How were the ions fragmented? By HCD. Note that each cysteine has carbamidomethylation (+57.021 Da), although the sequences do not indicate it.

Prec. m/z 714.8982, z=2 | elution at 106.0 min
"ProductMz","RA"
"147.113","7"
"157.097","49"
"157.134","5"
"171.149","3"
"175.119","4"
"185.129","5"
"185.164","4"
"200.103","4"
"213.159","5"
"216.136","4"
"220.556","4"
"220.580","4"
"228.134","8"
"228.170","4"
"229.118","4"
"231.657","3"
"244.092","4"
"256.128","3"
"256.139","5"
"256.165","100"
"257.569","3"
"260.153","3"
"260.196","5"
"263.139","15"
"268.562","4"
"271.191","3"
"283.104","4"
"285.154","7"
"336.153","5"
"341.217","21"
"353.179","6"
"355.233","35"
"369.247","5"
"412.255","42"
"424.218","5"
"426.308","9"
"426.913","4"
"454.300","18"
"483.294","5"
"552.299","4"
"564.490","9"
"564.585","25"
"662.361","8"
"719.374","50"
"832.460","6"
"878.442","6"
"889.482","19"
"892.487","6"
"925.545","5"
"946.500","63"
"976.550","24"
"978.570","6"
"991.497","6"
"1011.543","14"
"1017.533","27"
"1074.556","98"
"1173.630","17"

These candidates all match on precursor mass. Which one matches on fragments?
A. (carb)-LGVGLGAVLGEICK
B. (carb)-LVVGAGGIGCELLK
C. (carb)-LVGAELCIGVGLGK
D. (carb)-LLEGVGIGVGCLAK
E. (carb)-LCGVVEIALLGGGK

Option B. A count of matched b and y ions gives 6 for A, 15 for B, 4 for C, 2 for D and 2 for E.

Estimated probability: 0.99
Assignments: 147.11 -> y_1, 157.10 -> b_1, 228.13 -> VGA internal, 228.17 -> a_2, 256.17 -> b_2, 260.20 -> y_2, 285.15 -> VGAG internal, 355.23 -> b_3, 412.26 -> b_4, 483.29 -> b_5, 662.36 -> y_5, 719.37 -> y_6, 832.46 -> y_7, 889.48 -> y_8, 946.50 -> y_9, 1017.53 -> y_10, 1074.56 -> y_11, 1173.63 -> y_12